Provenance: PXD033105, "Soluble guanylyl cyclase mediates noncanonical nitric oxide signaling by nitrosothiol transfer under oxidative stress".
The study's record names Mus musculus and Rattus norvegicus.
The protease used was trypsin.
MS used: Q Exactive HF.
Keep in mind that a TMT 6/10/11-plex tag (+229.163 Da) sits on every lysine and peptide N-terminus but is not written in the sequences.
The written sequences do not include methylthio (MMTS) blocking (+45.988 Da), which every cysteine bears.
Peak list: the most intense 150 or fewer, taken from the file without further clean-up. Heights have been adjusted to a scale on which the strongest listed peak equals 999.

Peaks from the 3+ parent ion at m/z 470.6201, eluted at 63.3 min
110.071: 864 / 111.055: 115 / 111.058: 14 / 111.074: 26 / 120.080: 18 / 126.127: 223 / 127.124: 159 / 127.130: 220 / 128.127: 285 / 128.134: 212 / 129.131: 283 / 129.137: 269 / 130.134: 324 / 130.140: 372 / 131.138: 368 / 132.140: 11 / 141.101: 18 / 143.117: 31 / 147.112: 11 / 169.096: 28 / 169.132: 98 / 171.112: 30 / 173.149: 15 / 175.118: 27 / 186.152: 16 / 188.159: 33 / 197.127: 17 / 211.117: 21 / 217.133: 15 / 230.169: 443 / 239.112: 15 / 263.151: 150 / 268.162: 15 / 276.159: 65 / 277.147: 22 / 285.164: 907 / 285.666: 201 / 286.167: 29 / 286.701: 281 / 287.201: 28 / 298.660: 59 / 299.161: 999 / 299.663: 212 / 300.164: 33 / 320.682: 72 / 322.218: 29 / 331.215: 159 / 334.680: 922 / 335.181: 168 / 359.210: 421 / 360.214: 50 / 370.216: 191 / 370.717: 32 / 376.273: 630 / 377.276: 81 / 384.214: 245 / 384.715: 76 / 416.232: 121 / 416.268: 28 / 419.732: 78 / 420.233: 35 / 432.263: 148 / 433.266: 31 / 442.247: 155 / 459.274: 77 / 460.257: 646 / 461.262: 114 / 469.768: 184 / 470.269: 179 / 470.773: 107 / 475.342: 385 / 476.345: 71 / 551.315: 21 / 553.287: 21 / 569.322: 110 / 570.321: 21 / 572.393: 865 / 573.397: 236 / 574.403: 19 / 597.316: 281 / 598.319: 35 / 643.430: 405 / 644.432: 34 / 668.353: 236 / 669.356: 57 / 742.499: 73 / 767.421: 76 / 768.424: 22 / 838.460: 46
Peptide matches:
  ETHAVAPVK [very high]
Monoisotopic mass: 1408.8444 Da | Explained intensity: 82% | Backbone bonds with an ion: 8 of 8 | Protein: Hexokinase-2 (Hk2, P27881) | Location: 502-510
Ions assigned:
* 110.071 = imm. H
* 111.074 = imm. H iso1
* 126.127 = reporter
* 127.124 = reporter
* 127.130 = reporter
* 128.127 = reporter
* 128.134 = reporter
* 129.131 = reporter
* 129.137 = reporter
* 130.134 = reporter
* 130.140 = reporter
* 131.138 = reporter
* 132.140 = reporter iso1
* 141.101 = int(AP-CO)
* 143.117 = int(AV-CO)
* 169.096 = int(AP)
* 169.132 = int(PV-CO)
* 171.112 = int(AV)
* 197.127 = int(PV)
* 211.117 = int(TH-CO)
* 230.169 = whole tag
* 239.112 = int(TH)
* 268.162 = int(VAP)
* 286.701 = y3²⁺
* 287.201 = y3²⁺ iso1
* 299.161 = b3²⁺
* 299.663 = b3²⁺ iso1
* 300.164 = b3²⁺ iso2
* 322.218 = y4²⁺
* 331.215 = a1
* 334.680 = b4²⁺
* 335.181 = b4²⁺ iso1
* 359.210 = b1
* 360.214 = b1 iso1
* 376.273 = y1
* 377.276 = y1 iso1
* 384.214 = b5²⁺
* 384.715 = b5²⁺ iso1
* 419.732 = b6²⁺
* 420.233 = b6²⁺ iso1
* 432.263 = a2
* 433.266 = a2 iso1
* 442.247 = b2-H2O
* 460.257 = b2
* 461.262 = b2 iso1
* 475.342 = y2
* 476.345 = y2 iso1
* 569.322 = a3
* 570.321 = a3 iso1
* 572.393 = y3
* 573.397 = y3 iso1
* 574.403 = y3 iso2
* 597.316 = b3
* 598.319 = b3 iso1
* 643.430 = y4
* 644.432 = y4 iso1
* 668.353 = b4
* 669.356 = b4 iso1
* 742.499 = y5
* 767.421 = b5
* 768.424 = b5 iso1
* 838.460 = b6